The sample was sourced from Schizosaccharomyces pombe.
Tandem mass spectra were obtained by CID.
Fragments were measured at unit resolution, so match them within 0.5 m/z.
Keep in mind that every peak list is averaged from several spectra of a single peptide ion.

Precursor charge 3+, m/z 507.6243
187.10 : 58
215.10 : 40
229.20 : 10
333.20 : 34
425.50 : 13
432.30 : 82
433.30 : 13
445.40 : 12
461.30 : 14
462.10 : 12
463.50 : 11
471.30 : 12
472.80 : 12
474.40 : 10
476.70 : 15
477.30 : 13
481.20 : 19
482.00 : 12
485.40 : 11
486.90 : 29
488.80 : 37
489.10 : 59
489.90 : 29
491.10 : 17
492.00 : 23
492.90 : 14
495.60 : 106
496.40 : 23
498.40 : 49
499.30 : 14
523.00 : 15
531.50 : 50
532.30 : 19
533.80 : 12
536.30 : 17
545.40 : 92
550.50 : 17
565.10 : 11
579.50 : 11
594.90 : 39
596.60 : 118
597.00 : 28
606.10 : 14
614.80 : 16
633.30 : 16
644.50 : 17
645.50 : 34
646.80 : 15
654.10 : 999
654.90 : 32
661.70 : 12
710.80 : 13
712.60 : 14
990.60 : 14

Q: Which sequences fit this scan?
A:
  TLDFRPFLVVTGR - secure, 99%

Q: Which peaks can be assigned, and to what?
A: y11 2+ at 654.10, y10 2+ at 596.60, b8 2+ at 495.60, b9 2+ at 545.40, y4 at 432.30, a2 at 187.10, y5 at 531.50, b10 2+ at 594.90, y3 at 333.20, b8-H2O 2+ at 486.90, y4 iso1 at 433.30

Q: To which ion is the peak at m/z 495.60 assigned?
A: It is b8 2+ at m/z 495.60: the first 8 residues (TLDFRPFL), charge 2+.

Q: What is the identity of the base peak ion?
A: m/z 654.10 is due to y11 2+, that is, the last 11 residues (DFRPFLVVTGR), charge 2+.

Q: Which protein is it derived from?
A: Probable S-(hydroxymethyl)glutathione dehydrogenase 1 (SPBC1539.07c, P78870), residues 301 to 313.